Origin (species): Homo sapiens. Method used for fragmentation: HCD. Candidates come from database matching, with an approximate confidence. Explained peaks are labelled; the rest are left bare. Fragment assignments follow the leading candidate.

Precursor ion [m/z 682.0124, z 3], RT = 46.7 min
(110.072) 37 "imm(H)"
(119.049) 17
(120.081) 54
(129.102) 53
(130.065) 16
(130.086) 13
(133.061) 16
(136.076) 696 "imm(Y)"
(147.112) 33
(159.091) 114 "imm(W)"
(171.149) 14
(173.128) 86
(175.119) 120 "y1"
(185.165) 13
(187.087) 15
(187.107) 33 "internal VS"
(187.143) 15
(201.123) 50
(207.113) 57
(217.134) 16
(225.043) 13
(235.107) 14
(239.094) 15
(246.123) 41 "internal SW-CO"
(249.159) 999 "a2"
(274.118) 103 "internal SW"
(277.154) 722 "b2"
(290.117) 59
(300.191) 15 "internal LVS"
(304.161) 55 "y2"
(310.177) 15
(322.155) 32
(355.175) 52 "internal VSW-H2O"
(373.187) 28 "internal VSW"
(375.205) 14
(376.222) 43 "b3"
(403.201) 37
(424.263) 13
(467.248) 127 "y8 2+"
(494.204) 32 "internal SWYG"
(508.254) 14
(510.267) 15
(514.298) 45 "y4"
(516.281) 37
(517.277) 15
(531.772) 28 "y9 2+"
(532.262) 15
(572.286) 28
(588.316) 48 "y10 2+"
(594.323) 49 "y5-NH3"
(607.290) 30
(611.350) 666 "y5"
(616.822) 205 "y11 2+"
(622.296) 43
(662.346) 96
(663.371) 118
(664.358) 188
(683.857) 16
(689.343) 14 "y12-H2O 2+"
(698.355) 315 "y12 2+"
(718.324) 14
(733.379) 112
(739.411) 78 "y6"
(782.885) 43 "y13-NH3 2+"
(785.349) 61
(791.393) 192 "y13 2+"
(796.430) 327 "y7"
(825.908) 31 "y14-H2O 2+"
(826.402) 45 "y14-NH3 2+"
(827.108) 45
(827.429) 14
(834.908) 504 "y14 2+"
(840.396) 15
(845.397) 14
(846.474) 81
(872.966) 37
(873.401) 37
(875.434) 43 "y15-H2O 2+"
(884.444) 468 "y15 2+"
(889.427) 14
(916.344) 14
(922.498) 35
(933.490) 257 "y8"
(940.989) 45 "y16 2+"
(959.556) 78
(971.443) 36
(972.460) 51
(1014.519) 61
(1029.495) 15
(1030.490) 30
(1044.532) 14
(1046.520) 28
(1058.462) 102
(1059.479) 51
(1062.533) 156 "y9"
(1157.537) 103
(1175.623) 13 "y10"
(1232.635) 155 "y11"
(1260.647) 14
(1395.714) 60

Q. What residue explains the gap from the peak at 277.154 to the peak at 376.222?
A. Spacing 99.068 -> valine (V), residue mass 99.068.

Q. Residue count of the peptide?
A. It contains 17 residues.

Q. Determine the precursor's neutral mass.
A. 2043.015 Da, found by subtracting 1.00728 from the m/z and multiplying the difference by 3.

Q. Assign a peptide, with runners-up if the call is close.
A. YLVSWYGLEHGQPPIER (confidence 0.99)

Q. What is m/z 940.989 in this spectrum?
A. m/z 940.989: y16 2+, the last 16 residues (LVSWYGLEHGQPPIER), charge 2+.